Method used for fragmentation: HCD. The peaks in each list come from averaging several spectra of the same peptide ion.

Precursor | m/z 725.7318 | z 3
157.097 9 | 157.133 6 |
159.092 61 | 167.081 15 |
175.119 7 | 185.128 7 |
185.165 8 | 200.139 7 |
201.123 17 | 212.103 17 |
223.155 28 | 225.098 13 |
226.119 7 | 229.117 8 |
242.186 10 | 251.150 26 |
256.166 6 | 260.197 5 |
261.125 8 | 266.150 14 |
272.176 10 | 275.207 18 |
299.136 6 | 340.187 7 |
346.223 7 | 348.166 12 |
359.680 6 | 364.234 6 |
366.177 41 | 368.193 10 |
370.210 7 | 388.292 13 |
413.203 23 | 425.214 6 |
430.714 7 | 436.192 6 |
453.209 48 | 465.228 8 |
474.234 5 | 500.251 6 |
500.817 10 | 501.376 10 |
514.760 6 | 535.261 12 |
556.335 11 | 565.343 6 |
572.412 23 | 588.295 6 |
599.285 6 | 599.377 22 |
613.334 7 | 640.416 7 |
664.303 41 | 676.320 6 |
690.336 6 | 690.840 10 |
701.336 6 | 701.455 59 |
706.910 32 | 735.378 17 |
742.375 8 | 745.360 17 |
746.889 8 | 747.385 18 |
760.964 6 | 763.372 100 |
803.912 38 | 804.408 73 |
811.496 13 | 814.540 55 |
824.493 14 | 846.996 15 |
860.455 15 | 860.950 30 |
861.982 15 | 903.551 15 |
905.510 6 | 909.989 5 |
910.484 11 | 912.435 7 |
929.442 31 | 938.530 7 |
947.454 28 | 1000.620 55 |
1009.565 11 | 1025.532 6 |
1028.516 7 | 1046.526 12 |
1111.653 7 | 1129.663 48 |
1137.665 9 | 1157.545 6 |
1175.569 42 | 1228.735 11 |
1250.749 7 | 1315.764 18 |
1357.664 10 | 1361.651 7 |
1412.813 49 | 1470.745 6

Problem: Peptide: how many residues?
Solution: Length: 19 residues.

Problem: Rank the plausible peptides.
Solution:
#1 DIHSPNVPSVEWIEALLKK (high, 99%)

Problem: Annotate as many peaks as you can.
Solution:
157.133: internal-AL-CO
159.092: immonium W
185.128: internal-AL
201.123: a2
212.103: internal-PN
223.155: internal-IH-CO
225.098: internal-HS
229.117: b2
242.186: internal-LK
251.150: internal-IH
275.207: y2
299.136: internal-SPN
348.166: b3-H2O
366.177: b3
388.292: y3
413.203: internal-PSVE
425.214: a4
430.714: b8(2+)
436.192: internal-HSPN
453.209: b4
465.228: b9-H2O(2+)
474.234: b9(2+)
500.251: internal-WIEA
500.817: y8(2+)
501.376: y4
514.760: b10-H2O(2+)
556.335: y9-H2O(2+)
572.412: y5
588.295: b11(2+)
599.285: internal-PSVEW
664.303: b6
701.455: y6
706.910: y12(2+)
735.378: a7
745.360: b7-H2O
763.372: b7
814.540: y7
905.510: y16(2+)
929.442: b9-H2O
947.454: b9
1000.620: y8
1028.516: b10-H2O
1046.526: b10
1111.653: y9-H2O
1129.663: y9
1175.569: b11
1228.735: y10
1315.764: y11
1361.651: b12
1412.813: y12

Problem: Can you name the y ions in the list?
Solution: y2, y3, y4, y5, y6, y7, y8, y9, y10, y11, y12 and y16.